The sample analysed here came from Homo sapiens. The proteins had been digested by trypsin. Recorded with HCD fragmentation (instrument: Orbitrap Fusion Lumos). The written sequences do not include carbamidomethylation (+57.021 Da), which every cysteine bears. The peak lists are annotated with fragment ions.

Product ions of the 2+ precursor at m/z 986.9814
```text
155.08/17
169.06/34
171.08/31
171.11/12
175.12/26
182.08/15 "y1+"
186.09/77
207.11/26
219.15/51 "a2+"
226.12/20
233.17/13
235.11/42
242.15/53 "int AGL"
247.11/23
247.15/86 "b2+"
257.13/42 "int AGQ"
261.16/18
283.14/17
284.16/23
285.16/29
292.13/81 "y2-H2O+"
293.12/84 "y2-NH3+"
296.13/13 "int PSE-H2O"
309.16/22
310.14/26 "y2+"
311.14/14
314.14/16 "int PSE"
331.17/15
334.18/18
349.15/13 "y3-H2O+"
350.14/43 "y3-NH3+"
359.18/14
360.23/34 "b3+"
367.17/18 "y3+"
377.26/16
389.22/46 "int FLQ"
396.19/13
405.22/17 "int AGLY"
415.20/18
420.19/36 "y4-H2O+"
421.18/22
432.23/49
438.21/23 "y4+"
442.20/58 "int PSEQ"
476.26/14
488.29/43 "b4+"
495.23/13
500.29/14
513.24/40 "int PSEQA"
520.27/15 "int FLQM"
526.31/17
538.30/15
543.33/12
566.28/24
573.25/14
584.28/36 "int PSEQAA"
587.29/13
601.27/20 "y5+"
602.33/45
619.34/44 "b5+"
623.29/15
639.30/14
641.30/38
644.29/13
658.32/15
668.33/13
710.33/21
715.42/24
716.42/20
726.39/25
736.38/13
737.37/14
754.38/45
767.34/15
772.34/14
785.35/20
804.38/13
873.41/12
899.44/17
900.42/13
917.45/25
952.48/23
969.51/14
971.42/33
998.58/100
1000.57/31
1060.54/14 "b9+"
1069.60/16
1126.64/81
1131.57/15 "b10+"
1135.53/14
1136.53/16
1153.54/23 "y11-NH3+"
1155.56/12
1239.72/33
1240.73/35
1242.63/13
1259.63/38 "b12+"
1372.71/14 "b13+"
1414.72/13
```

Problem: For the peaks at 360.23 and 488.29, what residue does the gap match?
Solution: gap=128.06; residue=glutamine (Q); residue mass=128.06

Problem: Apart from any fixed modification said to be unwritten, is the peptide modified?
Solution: None.

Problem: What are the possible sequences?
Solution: VFLQMPSEQAAGLYAGQY
Certainty: firm, 99%

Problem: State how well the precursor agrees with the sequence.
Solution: Using the theoretical m/z of 986.9773, one obtains an error of +4.2 ppm.

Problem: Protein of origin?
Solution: Collagen alpha-1(VIII) chain (COL8A1, P27658), residues 714 to 731.

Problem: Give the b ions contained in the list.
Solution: b2, b3, b4, b5, b9, b10, b12 and b13.